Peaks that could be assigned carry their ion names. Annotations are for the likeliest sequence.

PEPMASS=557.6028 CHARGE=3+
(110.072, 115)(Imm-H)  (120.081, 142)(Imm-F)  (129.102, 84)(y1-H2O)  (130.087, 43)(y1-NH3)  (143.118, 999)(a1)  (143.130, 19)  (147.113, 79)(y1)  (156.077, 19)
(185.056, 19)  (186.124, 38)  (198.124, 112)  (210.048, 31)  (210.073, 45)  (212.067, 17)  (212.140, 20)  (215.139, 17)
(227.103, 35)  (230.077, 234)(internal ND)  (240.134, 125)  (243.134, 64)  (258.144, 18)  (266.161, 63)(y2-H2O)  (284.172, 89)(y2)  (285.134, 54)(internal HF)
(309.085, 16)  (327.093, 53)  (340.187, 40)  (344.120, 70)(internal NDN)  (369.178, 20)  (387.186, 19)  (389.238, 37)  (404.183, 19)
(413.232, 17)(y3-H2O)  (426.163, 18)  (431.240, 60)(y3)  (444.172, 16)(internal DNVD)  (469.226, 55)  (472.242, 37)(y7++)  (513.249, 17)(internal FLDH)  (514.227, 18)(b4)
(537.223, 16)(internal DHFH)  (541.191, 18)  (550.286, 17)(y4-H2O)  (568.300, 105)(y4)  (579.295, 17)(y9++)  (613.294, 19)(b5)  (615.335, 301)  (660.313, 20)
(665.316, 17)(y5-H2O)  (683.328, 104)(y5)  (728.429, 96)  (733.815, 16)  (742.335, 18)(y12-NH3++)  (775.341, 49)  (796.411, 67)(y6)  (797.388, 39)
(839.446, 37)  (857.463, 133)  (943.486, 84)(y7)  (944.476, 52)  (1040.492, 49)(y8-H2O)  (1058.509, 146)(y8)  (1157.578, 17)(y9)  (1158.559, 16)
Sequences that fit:
- [Carbamidomethyl]-INDNVDFLDHFHK [75%]

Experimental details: Origin (species): Clostridioides difficile 630. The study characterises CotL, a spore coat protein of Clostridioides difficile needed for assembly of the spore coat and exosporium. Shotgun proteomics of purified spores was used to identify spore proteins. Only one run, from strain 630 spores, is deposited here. Conditions of this sample: strain: 630; material: spores; extract: total spore proteins, urea 8 M. Proteins were subjected to digestion with trypsin. How were the spectra acquired? On Q Exactive HF, using HCD.